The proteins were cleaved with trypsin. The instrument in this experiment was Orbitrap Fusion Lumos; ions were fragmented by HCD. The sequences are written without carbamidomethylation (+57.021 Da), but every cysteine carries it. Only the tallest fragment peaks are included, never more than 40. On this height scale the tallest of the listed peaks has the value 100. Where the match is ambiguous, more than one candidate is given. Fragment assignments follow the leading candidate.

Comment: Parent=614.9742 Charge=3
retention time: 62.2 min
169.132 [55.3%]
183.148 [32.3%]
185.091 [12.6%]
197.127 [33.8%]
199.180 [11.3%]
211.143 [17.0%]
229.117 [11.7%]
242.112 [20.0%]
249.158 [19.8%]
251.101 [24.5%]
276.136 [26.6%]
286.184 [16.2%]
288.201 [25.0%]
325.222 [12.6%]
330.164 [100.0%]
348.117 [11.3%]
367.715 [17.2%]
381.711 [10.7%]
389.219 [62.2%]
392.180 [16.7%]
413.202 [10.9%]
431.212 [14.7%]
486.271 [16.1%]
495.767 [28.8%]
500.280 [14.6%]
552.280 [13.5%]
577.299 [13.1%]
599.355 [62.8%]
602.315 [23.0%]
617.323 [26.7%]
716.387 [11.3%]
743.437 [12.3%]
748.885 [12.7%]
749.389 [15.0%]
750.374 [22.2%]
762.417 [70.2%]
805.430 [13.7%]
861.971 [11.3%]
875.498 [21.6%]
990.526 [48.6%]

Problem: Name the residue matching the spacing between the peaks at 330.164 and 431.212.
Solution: The residue mass of threonine (T) is 101.048, which matches the gap of 101.048.

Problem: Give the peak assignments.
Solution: 330.164 y3; 431.212 y4; 276.136 b2; 389.219 b3; 486.271 b4; 599.355 b5; 762.417 b6; 381.711 b6++; 875.498 b7; 990.526 b8; 495.767 b8++; 577.299 b9++; 413.202 y4-H2O; 325.222 b3-CH4SO; 169.132 int. PV-CO; 183.148 int. LP-CO; 197.127 int. PV; 211.143 int. LP; 229.117 int. LD; 251.101 int. YS; 392.180 int. YLD; 602.315 int. PIYLD

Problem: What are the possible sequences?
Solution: M[Oxidation]KLPIYLDYSATTPVD
Assignment confidence: very strong

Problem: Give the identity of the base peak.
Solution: The m/z 330.164 peak is y3, meaning the last 3 residues (PVD), charge 1+.